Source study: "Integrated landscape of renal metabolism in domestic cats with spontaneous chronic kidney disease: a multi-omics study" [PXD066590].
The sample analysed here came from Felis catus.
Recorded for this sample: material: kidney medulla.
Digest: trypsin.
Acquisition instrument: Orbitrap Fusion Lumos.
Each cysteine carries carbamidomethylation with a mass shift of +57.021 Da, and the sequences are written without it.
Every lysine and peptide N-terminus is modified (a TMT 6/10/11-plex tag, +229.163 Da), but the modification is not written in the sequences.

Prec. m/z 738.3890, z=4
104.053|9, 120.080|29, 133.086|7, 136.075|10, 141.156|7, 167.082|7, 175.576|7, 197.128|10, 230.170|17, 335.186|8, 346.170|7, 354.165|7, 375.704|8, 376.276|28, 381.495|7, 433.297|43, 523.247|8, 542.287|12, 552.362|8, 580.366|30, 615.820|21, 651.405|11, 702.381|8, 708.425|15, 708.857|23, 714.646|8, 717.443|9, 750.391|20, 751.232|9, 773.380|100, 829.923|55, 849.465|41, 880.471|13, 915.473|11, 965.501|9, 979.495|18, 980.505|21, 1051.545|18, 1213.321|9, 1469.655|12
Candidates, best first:
  RDLNPEEFWEIIGELGDGAFGK - near certain
PTMs: only the fixed ones; Chemical formula: C129[13C]8H206N30[15N]2O40; Error: -0.3 ppm; Matched intensity: 59%; From protein: non-specific serine/threonine protein kinase (SLK, A0ABI7VZE5); Organism: Felis catus; Order taken from the database: R1-E7, I12-E14, G16-D17
Fragment matches: 376.276 [y1], 433.297 [y2], 580.366 [y3], 651.405 [y4], 708.425 [y5], 880.471 [y7], 542.287 [b7++], 615.820 [b8++], 708.857 [b9++], 773.380 [b10++], 829.923 [b11++], 979.495 [b14++], 120.080 [F immonium], 230.170 [intact tag]